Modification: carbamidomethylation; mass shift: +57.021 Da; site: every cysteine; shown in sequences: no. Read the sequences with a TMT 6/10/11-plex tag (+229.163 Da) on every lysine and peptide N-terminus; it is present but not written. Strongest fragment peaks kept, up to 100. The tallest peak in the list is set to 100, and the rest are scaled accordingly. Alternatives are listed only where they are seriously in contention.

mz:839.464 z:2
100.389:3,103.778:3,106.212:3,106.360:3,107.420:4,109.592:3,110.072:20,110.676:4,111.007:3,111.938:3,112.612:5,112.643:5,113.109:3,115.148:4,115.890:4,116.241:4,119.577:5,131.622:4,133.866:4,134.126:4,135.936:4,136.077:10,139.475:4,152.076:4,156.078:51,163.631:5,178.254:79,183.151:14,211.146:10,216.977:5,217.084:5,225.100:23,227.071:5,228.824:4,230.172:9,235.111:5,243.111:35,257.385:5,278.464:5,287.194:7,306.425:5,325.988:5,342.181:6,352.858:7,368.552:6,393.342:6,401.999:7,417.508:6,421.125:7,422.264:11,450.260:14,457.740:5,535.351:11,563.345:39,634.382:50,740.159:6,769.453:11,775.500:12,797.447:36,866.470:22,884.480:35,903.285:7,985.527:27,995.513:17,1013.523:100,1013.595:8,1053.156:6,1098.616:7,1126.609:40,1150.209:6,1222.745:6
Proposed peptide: GYLAYSELPLVSH 99%
Mods: only the fixed ones
Chemical formula: C76[13C]4H121N16[15N]O22
Calculated mass: 1676.8977 Da
Matched intensity: 67%
Taxon: Desulfitobacterium hafniense
Neutral mass: 1676.913 Da
Labelled peaks: 156.078 -> y1, 243.111 -> y2, 342.181 -> y3, 287.194 -> b1, 450.260 -> b2, 563.345 -> b3, 634.382 -> b4, 797.447 -> b5, 884.480 -> b6, 1013.523 -> b7, 1126.609 -> b8, 225.100 -> y2-H2O, 866.470 -> b6-H2O, 995.513 -> b7-H2O, 422.264 -> a2, 535.351 -> a3, 769.453 -> a5, 985.527 -> a7, 1098.616 -> a8, 183.151 -> int(LP-CO), 211.146 -> int(LP), 217.084 -> int(SE), 235.111 -> int(AY), 110.072 -> imm H, 136.077 -> imm Y, 230.172 -> intact tag

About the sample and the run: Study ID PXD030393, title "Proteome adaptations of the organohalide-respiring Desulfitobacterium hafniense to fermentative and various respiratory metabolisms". The sample was taken from Desulfitobacterium hafniense DCB-2. Sample conditions: strain: DCB-2; material: cells; extract: OFF-Gel peptide fraction; fraction: 05. Digestion: trypsin. How were the spectra acquired? On Orbitrap Fusion Lumos, using HCD.